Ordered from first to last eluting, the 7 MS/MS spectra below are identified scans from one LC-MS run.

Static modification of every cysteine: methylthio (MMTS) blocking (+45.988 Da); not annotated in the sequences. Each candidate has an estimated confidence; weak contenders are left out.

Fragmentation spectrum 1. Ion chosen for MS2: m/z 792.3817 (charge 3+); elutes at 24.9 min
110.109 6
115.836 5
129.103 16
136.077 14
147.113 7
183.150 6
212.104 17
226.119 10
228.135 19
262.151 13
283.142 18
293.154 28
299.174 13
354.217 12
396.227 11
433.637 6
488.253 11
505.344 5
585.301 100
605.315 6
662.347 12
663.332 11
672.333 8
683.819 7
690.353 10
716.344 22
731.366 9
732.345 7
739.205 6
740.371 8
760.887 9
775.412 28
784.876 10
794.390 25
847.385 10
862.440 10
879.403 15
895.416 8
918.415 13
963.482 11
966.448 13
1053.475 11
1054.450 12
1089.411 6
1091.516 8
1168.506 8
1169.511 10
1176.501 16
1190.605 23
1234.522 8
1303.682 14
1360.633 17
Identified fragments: 262.151 = y2; 488.253 = y4; 585.301 = y5; 293.154 = y5++; 716.344 = y6; 879.403 = y7; 966.448 = y8; 1053.475 = y9; 1168.506 = y10; 1190.605 = b13-NH3; 740.371 = b16-NH3++; 183.150 = a2; 212.104 = int(PGG); 354.217 = int(PQK); 136.077 = immonium Y; 1169.511 = y10 iso1
Candidates, best first:
1. IPQKPGGVSGTANDSSYMPPESR (prob. 90%)
Modifications: none
Formula: C100H159N29O36S
Error: +0.4 ppm
Bonds covered: 8 of 22
From protein: Mitochondrial inner membrane protein SHH4 (SHH4, Q06236)
Protein positions: 32-54

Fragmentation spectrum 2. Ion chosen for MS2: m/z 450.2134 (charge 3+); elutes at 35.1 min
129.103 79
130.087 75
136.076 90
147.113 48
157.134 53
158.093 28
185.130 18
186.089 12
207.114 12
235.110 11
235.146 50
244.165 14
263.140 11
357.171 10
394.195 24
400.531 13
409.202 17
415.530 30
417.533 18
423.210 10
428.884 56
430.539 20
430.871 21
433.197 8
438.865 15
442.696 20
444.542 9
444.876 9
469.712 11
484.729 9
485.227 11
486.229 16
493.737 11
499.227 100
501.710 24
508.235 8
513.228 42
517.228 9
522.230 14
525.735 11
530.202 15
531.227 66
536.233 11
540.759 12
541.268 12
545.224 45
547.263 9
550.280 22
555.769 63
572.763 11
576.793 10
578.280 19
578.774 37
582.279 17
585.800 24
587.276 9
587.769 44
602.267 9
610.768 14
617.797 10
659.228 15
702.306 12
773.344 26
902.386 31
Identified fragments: 147.113 = y1; 244.165 = y2; 702.306 = y6; 773.344 = y7; 902.386 = y8; 508.235 = y9++; 263.140 = b2; 129.103 = y1-H2O; 130.087 = y1-NH3; 235.146 = a2; 444.542 = precursor-NH3+++; 136.076 = immonium Y; 444.876 = precursor-NH3+++ iso1
Candidates, best first:
1. VYAIEATCHAPK (prob. 90%)
Modifications: only the fixed ones
Formula: C59H93N15O17S2
Error: -9.7 ppm
Bonds covered: 7 of 11
From protein: Sterol 24-C-methyltransferase ERG6 (ERG6, P25087)
Protein positions: 191-202

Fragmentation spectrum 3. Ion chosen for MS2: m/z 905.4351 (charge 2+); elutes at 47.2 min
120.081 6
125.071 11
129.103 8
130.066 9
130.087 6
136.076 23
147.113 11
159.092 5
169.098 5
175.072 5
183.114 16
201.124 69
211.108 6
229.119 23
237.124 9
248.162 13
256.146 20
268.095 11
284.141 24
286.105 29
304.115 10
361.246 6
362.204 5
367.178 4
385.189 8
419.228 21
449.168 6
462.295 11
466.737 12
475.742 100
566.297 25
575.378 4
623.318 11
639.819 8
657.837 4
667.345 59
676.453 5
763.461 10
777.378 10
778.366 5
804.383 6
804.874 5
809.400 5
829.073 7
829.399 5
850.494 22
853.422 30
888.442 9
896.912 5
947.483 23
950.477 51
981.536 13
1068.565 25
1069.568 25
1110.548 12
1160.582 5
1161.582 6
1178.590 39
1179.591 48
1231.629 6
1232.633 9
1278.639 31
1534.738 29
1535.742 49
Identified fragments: 777.378 = y7; 947.483 = y9; 1110.548 = y10; 1278.639 = y12; 639.819 = y12++; 229.119 = b2; 211.108 = b2-H2O; 201.124 = a2; 896.912 = precursor-NH3++; 136.076 = immonium Y
Candidates, best first:
1. DLSTDPAYGLTSDEVAR (prob. 90%)
Modifications: none
Formula: C76H120N20O31
Error: +7.1 ppm
Bonds covered: 5 of 16
From protein: Plasma membrane ATPase 2 (PMA2, P19657)
Protein positions: 108-124

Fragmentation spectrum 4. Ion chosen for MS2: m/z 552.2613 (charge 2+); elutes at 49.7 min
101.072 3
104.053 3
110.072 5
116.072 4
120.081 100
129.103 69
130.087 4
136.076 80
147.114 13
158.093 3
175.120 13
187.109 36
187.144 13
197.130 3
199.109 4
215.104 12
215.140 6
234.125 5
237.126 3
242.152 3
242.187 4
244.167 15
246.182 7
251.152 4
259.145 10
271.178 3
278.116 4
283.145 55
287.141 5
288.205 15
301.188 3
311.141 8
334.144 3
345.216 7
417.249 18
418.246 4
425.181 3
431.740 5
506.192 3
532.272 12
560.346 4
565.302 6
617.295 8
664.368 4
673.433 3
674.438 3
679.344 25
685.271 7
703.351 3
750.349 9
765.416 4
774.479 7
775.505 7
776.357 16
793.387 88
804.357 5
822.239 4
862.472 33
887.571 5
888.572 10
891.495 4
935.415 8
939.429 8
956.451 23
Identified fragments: 175.120 = y1; 288.205 = y2; 417.249 = y3; 532.272 = y4; 679.344 = y5; 793.387 = y6; 956.451 = y7; 311.141 = b2; 425.181 = b3; 158.093 = y1-NH3; 271.178 = y2-NH3; 776.357 = y6-NH3; 939.429 = y7-NH3; 283.145 = a2; 278.116 = int(YN); 506.192 = int(NFDE); 120.081 = immonium F; 136.076 = immonium Y
Candidates, best first:
1. FYNFDEIR (prob. 99%)
Modifications: none
Formula: C52H70N12O15
Error: -0.3 ppm
Bonds covered: 7 of 7
From protein: Vacuolar protein sorting-associated protein 1 (VPS1, P21576)
Protein positions: 133-140

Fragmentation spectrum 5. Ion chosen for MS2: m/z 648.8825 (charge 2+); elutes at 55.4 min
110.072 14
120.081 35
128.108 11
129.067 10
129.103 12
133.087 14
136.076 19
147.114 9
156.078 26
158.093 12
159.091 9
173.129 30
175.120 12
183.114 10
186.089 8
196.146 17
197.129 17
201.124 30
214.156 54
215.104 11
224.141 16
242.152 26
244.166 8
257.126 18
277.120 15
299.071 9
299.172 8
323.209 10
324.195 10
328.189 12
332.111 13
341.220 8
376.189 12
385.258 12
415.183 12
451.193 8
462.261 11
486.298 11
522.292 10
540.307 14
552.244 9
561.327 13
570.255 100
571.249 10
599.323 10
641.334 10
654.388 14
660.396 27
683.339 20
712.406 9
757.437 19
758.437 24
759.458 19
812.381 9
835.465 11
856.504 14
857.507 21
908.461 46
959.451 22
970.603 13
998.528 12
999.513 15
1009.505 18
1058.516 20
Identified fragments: 175.120 = y1; 757.437 = y7; 856.504 = y8; 215.104 = b2; 328.189 = b3; 654.388 = b6; 158.093 = y1-NH3
Candidates, best first:
1. VDILVNNAGILR (prob. 90%)
Modifications: none
Formula: C57H101N17O17
Error: -4.4 ppm
Bonds covered: 6 of 11
From protein: Peroxisomal hydratase-dehydrogenase-epimerase (FOX2, Q02207)
Protein positions: 398-409

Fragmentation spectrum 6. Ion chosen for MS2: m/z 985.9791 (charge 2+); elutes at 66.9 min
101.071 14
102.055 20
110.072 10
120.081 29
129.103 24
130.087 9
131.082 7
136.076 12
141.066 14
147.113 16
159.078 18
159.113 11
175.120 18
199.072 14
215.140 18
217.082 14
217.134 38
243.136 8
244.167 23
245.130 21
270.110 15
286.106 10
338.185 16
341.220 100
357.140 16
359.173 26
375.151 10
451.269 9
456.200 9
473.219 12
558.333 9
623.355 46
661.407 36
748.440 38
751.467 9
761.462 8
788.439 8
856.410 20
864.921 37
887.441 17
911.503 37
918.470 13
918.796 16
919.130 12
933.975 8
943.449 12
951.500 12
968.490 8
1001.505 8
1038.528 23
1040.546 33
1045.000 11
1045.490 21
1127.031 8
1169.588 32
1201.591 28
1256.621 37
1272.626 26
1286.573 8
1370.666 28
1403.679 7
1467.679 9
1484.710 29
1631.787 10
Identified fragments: 175.120 = y1; 338.185 = y2; 451.269 = y3; 661.407 = y5; 748.440 = y6; 911.503 = y7; 1040.546 = y8; 1169.588 = y9; 1256.621 = y10; 1370.666 = y11; 1484.710 = y12; 1631.787 = y13; 864.921 = y14++; 243.136 = b2; 1467.679 = y12-NH3; 856.410 = y14-NH3++; 102.055 = a1; 215.140 = a2; 359.173 = int(PFN); 473.219 = int(PFNN); 120.081 = immonium F; 136.076 = immonium Y
Candidates, best first:
1. ELPFNNSEEYSPLLYR (prob. 99%)
Modifications: none
Formula: C90H131N21O29
Error: +0.8 ppm
Bonds covered: 13 of 15
From protein: Vacuolar transporter chaperone 3 complex subunit 3 (VTC3, Q02725)
Protein positions: 151-166

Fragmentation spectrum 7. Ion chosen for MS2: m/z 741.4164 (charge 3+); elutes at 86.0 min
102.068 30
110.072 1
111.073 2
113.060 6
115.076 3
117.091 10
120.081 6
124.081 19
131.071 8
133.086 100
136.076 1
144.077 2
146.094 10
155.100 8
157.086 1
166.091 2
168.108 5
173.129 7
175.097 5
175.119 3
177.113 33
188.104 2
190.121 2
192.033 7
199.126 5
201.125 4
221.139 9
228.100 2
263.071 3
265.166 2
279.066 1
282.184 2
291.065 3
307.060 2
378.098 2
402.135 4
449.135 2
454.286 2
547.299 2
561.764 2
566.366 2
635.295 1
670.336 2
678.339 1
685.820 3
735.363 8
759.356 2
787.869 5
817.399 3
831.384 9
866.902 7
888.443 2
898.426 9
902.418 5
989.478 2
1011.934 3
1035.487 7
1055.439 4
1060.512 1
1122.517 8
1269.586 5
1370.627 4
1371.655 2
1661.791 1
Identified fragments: 175.119 = y1; 670.336 = y5; 817.399 = y6; 888.443 = y7; 989.478 = y8; 1060.512 = y9; 282.184 = b3; 120.081 = immonium F; 136.076 = immonium Y
Candidates, best first:
1. ALPIALGTVAIAAATAFYFANR (prob. 90%)
Modifications: none
Formula: C105H164N26O27
Error: +0.7 ppm
Bonds covered: 7 of 21
From protein: NADH-cytochrome b5 reductase 2 (MCR1, P36060)
Protein positions: 12-33

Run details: The sample material stems from Saccharomyces cerevisiae. Digestion was done with trypsin.